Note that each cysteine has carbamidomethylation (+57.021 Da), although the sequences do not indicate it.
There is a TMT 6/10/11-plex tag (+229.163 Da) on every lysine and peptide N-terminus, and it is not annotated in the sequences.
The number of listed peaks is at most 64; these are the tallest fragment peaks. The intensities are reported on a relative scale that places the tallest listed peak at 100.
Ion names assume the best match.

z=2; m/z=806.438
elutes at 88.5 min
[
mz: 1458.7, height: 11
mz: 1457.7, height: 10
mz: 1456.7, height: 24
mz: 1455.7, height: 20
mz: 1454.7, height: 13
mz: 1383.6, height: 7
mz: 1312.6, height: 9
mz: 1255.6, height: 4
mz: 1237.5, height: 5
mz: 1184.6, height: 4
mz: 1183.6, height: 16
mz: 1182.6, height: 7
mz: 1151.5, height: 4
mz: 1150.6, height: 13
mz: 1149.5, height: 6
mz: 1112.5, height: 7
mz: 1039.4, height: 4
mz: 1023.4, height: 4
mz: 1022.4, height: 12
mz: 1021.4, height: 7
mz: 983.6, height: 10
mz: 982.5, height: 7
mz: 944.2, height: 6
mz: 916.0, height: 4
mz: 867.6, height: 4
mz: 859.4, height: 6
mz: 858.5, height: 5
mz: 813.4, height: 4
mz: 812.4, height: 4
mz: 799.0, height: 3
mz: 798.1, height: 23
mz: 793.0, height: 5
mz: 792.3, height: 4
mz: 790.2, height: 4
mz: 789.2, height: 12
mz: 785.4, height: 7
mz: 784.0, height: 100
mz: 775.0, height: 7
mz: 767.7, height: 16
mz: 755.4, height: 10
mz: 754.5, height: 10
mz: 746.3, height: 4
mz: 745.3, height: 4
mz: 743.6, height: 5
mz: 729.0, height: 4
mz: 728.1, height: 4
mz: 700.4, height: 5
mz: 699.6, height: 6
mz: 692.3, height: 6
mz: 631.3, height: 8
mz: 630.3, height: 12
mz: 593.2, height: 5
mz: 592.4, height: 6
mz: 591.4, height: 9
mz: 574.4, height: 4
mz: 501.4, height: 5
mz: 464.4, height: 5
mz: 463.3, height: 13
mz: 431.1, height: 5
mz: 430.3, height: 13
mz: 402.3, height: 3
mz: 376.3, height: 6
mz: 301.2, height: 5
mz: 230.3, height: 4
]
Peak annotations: b1 = 301.2; y1 = 376.3; a2 = 402.3; b2 = 430.3; y2 = 463.3; y2 iso1 = 464.4; b3 = 501.4; y3-NH3 = 574.4; y3 = 591.4; b4 = 630.3; b5 = 745.3; y4 = 754.5; b6 = 858.5; y5 = 867.6; y6 = 982.5; b7 = 1021.4; b8 = 1149.5; y8 = 1182.6
Plausible peptides:
  AEAES[Formyl]LYQSK (90%)
Molecular formula: C65[13C]8H116N14[15N]2O24; Backbone bonds with an ion: 9 of 9; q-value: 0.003

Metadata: Sample origin: Homo sapiens. OCI-AML3 cells treated with inhibitors and metabolically labelled with 17-octadecynoic acid (17-ODYA); click-chemistry enrichment of palmitoylated proteins, digestion, likely isobaric multiplexing; Orbitrap Fusion/Fusion Lumos LC-MS/MS. Experimental condition: strain: OCI-AML3; material: cells. The protease here was trypsin. Fragmentation mode: CID. The fragment scans are low resolution (about ±0.5 m/z).